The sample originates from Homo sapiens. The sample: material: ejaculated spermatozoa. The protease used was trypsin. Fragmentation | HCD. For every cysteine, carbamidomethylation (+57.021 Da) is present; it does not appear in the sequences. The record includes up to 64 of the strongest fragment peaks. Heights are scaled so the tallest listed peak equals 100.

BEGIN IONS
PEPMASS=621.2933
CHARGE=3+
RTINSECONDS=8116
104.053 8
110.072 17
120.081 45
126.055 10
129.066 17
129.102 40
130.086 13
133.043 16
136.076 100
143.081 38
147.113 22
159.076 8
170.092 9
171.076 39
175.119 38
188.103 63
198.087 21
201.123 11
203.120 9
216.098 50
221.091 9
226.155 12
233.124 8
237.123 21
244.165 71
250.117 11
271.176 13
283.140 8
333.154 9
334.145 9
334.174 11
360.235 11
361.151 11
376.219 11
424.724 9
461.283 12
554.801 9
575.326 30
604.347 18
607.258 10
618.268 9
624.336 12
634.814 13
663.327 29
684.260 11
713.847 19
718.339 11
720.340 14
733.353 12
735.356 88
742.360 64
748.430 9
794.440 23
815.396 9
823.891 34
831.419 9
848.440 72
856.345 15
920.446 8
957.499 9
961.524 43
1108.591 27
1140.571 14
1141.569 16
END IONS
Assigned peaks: y1 +K 147.113, y3 +GR 360.235, y4 +T 461.283, y5 +N 575.326, y6 +C 735.356, y7 +L 848.440, y7^2 424.724, y8 +L 961.524, y9 +F 1108.591, y9^2 554.801, y10^2 +C 634.814, y11^2 +G 663.327, y12^2 +T 713.847, y13^2 +G 742.360, y14^2 +Y 823.891, b2 +NT 216.098, y1-18 129.102, y1-17 130.086, y7-17 831.419, y13-18^2 733.353, b2-18 198.087, b3-18 361.151, a2 188.103, int. GT 159.076, int. YG 221.091, immonium F 120.081, immonium C(cam) 133.043, immonium Y 136.076
Possible sequences:
- NTYGTGCFLLCNTGRK, confident, 99%
Chemical formula: C78H124N24O25S2
Calculated mass: 1860.8611 Da
Source protein: Glycerol kinase 2 (GK2, Q14410)
Location: 277-292
Protein's organism: Homo sapiens
Order not fixed by the main ion series: N1-T2, G14-R15